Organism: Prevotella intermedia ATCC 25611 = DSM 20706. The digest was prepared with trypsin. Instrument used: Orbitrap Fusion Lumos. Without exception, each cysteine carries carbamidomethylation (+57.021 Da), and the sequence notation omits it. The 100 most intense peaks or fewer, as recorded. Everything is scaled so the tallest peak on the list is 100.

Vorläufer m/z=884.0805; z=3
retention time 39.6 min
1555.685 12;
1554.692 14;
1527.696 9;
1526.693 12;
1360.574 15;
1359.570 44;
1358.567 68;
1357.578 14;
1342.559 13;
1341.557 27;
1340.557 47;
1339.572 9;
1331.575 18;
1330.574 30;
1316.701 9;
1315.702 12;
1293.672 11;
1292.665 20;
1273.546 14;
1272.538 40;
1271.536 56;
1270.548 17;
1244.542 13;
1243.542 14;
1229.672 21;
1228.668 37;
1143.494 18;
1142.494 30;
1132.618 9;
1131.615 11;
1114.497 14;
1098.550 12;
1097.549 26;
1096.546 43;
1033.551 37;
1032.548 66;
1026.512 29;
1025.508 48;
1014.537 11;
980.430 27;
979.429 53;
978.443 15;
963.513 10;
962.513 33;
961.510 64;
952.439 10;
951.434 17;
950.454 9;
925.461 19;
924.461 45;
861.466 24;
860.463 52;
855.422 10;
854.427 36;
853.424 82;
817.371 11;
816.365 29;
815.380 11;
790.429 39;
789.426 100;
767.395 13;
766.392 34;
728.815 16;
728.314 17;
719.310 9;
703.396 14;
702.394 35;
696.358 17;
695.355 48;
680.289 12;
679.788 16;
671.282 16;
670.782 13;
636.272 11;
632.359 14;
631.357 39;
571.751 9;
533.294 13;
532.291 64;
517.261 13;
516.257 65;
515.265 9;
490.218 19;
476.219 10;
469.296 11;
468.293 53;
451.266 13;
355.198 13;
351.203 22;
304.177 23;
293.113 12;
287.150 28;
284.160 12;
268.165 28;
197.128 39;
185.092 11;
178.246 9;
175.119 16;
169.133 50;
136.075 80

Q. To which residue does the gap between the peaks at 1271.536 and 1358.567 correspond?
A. Delta = 87.031; match: serine (S) (residue mass 87.032).

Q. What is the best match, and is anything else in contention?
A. FRPN(+0.98)EGNYYESPVATASAYPLM(+15.99)R (confidence 0.95)

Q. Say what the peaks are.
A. 789.426 (y7-64), 853.424 (y7), 136.075 (imm. Y), 1358.567 (b11), 1032.548 (y10-64), 516.257 (b4), 961.510 (y9-64), 532.291 (y4), 1271.536 (b10), 979.429 (b8), 468.293 (y4-64), 860.463 (y8-64), 169.133 (internal PV-28), 695.355 (y5), 1025.508 (y9), 1340.557 (b11-18), 924.461 (y8), 1359.570 (b11 M+1), 1096.546 (y10), 1272.538 (b10 M+1), 790.429 (y7-64 M+1), 631.357 (y5-64), 197.128 (internal PV), 1033.551 (y10-64 M+1), 1228.668 (y12-64), 854.427 (y7 M+1), 702.394 (y6-64), 766.392 (y6), 962.513 (y9-64 M+1), 1142.494 (b9), 1330.574 (a11), 1026.512 (y9 M+1), 816.365 (b7), 287.150 (b2-17), 268.165 (internal PVA), 980.430 (b8 M+1), 1341.557 (b11-18 M+1), 1097.549 (y10 M+1), 861.466 (y8-64 M+1), 304.177 (b2), 1229.672 (y12-64 M+1), 1292.665 (y12), 490.218 (b8^2), 925.461 (y8 M+1), 1143.494 (b9 M+1), 1331.575 (a11 M+1), 951.434 (a8), 728.314 (b12^2), 696.358 (y5 M+1), 728.815 (b12^2 M+1), 671.282 (b11-18^2 M+1), 679.788 (b11^2), 175.119 (y1), 1360.574 (b11 M+2), 978.443 (b18^2), 1243.542 (a10), 632.359 (y5-64 M+1), 1554.692 (b13), 703.396 (y6-64 M+1), 1273.546 (b10 M+2), 1114.497 (a9), 533.294 (y4 M+1), 517.261 (b4 M+1), 1244.542 (a10 M+1), 670.782 (b11-18^2), 767.395 (y6 M+1), 355.198 (internal SPVA), 1342.559 (b11-18 M+2), 1315.702 (y13-64), 293.113 (internal YE), 1555.685 (b13 M+1), 284.160 (internal SPV), 1098.550 (y10 M+2), 1526.693 (a13), 680.289 (b11^2 M+1), 636.272 (b10^2), 469.296 (y4-64 M+1), 817.371 (b7 M+1), 1293.672 (y12 M+1), 1131.615 (y11-64), 185.092 (internal SP), 952.439 (a8 M+1), 855.422 (y7 M+2), 963.513 (y9-64 M+2), 571.751 (b9^2), 1527.696 (a13 M+1), 1316.701 (y13-64 M+1), 1132.618 (y11-64 M+1), 515.265 (y4-17), 719.310 (b12-18^2)

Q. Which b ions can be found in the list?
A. b2, b4, b7, b8, b9, b10, b11, b12, b13 and b18.

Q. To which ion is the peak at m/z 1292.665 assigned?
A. Peak m/z 1292.665 -> y12: the last 12 residues (PVATASAYPLMR), charge 1+.

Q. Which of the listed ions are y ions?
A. y1, y4, y5, y6, y7, y8, y9, y10 and y12.